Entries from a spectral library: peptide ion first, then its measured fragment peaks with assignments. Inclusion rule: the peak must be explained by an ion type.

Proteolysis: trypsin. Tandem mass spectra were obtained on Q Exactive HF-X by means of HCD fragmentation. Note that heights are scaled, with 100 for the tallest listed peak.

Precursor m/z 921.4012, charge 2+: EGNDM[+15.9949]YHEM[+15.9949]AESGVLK
129.104=15 y1-H2O
130.088=9 y1-NH3
147.115=22 y1
260.200=29 y2
398.138=6 b4-H2O
416.294=6 y4
503.326=15 y5
545.173=5 b5-H2O
703.414=7 y7
713.831=9 y12 2+
742.270=5 b13 2+
786.442=5 y8-CH4SO
850.449=7 y8
863.308=5 b7
889.400=100 precursor-CH4SO 2+
912.393=60 precursor-H2O 2+
979.494=11 y9
992.355=5 b8
1052.559=7 y10-CH4SO
1116.559=12 y10
1279.623=6 y11
1518.609=5 b14-CH4SO
1582.615=6 b14
Est. probability: 99%

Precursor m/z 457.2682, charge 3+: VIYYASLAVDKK
129.104=21 y1-H2O
136.077=70 imm. Y
147.115=11 y1
185.167=100 a2
213.162=45 b2
275.211=19 y2
390.240=9 y3
489.309=9 y4
497.787=7 y9 2+
560.348=16 y5
579.322=9 y10 2+
673.433=7 y6
760.465=19 y7
831.503=36 y8
994.569=12 y9
Est. probability: 99%

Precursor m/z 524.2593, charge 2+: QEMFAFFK
104.054=53 imm. M
120.082=100 imm. F
129.104=32 y1-H2O
130.088=28 y1-NH3
147.115=52 y1
219.116=10 internal-FA
230.118=14 a2
240.101=15 b2-H2O
241.084=14 b2-NH3
258.112=10 b2
294.185=60 y2
350.157=13 internal-MFA
366.185=11 internal-FAF
372.127=22 b3-NH3
441.255=32 y3
512.294=52 y4
515.253=63 precursor-H2O 2+
519.198=10 b4-NH3
589.251=29 b5-H2O
659.363=46 y5
736.322=26 b6-H2O
790.406=29 y6
Est. probability: 99%

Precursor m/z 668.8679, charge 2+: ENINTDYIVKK
102.057=20 a1
129.104=52 y1-H2O
130.088=12 y1-NH3
147.115=38 y1
200.141=9 internal-NI-CO
216.100=13 a2
226.085=47 b2-H2O
228.137=12 internal-NI
228.174=9 internal-VK
244.096=100 b2
275.211=34 y2
339.170=13 b3-H2O
357.179=12 b3
374.281=25 y3
490.780=11 y8 2+
547.325=16 y9 2+
659.863=50 precursor-H2O 2+
765.460=19 y6
866.508=38 y7
962.541=9 y8-H2O
963.528=19 y8-NH3
980.553=87 y8
1093.637=25 y9
Est. probability: 99%